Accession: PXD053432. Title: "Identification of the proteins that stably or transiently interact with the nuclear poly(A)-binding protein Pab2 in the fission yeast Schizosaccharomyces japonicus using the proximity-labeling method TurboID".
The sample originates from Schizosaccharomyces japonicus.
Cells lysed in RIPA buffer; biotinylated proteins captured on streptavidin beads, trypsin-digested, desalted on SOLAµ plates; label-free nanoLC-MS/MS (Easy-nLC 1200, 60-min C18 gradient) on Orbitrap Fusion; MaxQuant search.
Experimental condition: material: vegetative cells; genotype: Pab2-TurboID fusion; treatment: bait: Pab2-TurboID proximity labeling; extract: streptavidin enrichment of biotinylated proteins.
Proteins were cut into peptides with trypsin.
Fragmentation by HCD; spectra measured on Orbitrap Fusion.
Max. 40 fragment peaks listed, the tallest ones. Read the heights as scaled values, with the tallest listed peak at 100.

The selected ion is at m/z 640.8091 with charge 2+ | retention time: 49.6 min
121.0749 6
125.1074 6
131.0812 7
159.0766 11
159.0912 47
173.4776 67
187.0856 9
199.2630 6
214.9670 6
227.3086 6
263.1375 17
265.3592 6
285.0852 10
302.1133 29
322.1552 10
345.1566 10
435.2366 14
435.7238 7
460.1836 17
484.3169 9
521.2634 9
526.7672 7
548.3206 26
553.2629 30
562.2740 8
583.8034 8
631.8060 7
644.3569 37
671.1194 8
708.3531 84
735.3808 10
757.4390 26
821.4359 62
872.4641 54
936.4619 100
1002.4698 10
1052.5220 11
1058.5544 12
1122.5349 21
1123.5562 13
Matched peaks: 322.1552 -> y2 +M[+15.9949]R; 435.2366 -> y3 +I; 548.3206 -> y4 +L; 708.3531 -> y5 +C[+57.0215]; 821.4359 -> y6 +L; 936.4619 -> y7 +D; 1122.5349 -> y8 +W; 159.0766 -> b2 +SA; 345.1566 -> b3 +W; 460.1836 -> b4 +D; 644.3569 -> y5-CH4SO; 757.4390 -> y6-CH4SO; 872.4641 -> y7-CH4SO; 553.2629 -> y8-NH3++; 131.0812 -> a2; 631.8060 -> p-H2O++; 302.1133 -> internal WD; 159.0912 -> immonium W
Candidate peptides:
#1 SAWDLC[+57.0215]LIM[+15.9949]R 0.99
Theoretical neutral mass: 1279.6053 Da | Precursor mass error: -1.3 ppm | Matched intensity: 70% | Bond coverage: 7 of 9 | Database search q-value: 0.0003 | Organism: Schizosaccharomyces japonicus | Precursor neutral mass: 1279.604 Da | Order not shown by the fragments: S1-A2, M9-R10